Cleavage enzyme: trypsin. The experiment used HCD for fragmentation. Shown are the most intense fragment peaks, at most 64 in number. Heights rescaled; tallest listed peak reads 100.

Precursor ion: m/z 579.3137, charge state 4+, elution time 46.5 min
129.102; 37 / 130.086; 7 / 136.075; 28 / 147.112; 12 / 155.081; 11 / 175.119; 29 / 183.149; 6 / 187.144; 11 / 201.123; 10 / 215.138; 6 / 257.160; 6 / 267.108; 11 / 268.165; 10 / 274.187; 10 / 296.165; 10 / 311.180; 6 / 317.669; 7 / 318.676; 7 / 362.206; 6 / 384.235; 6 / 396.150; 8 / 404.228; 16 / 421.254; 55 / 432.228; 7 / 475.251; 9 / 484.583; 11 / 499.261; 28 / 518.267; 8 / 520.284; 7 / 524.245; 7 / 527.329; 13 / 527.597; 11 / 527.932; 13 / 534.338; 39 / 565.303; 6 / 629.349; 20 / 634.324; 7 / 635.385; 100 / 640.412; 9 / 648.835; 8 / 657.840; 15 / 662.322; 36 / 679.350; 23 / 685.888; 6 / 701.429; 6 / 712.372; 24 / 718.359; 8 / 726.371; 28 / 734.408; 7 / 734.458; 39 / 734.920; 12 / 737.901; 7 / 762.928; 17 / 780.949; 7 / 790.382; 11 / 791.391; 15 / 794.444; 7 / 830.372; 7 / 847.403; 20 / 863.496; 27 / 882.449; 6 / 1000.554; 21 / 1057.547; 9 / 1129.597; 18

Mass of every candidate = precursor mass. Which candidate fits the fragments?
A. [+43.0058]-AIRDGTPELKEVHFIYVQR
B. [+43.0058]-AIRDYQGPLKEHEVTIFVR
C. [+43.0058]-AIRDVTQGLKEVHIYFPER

Choice B, [+43.0058]-AIRDYQGPLKEHEVTIFVR. Matched b and y fragment ions: 4 for A, 23 for B and 3 for C.

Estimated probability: 99%
Peak identities: 136.075 [imm(Y)], 155.081 [internal-GP], 175.119 [y1], 187.144 [internal-TI-CO], 201.123 [internal-VT], 215.138 [internal-TI], 257.160 [y2-NH3], 267.108 [internal-EH], 268.165 [internal-GPL], 274.187 [y2], 362.206 [internal-TIF], 384.235 [b3], 396.150 [internal-EHE], 404.228 [y3-NH3], 421.254 [y3], 484.583 [b12^3], 499.261 [b4], 524.245 [internal-KEHE], 527.597 [b13^3], 527.932 [b13^3 M+1], 534.338 [y4], 565.303 [y9^2], 629.349 [y10^2], 635.385 [y5], 648.835 [b11-H2O^2], 657.840 [b11^2], 662.322 [b5], 685.888 [y11^2], 726.371 [b12^2], 734.458 [y6], 762.928 [y13^2], 790.382 [b6], 830.372 [b7-NH3], 847.403 [b7], 863.496 [y7], 1000.554 [y8], 1057.547 [b9], 1129.597 [y9]